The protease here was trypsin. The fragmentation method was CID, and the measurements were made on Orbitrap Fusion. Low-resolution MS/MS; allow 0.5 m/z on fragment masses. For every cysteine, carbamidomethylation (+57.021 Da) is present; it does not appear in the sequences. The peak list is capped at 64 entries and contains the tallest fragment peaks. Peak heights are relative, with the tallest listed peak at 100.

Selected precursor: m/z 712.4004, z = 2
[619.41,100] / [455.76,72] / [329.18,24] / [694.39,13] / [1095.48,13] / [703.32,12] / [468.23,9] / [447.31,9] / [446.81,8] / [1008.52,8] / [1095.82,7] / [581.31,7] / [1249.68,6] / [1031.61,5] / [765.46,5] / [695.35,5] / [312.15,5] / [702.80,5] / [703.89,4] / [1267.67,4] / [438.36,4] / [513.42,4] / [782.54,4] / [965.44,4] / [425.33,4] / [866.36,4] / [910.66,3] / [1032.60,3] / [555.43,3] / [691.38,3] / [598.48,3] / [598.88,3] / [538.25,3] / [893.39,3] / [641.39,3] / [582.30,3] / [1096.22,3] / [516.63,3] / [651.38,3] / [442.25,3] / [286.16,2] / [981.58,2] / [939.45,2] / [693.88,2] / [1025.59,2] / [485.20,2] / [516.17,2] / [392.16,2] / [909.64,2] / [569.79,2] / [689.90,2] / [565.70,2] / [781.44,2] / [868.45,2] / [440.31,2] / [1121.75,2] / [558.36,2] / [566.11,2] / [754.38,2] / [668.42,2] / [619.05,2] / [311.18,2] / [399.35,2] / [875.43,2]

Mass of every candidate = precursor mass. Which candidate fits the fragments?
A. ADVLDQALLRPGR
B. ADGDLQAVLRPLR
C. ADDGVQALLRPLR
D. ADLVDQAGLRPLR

A.

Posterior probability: 99%
Marked peaks:
b3	286.16
y3-H2O	311.18
y3-NH3	312.15
y3	329.18
y8 2+	455.76
y4-NH3	468.23
y4	485.20
y9 2+	513.42
y10 2+	569.79
y5-NH3	581.31
y5-NH3 isotope	582.30
y5	598.48
y11 2+	619.41
y6-NH3	694.39
precursor-H2O 2+	703.32
y7-NH3	765.46
y7	782.54
y8	910.66
b9	939.45
y9-NH3	1008.52
y9	1025.59
b10	1095.48
b12	1249.68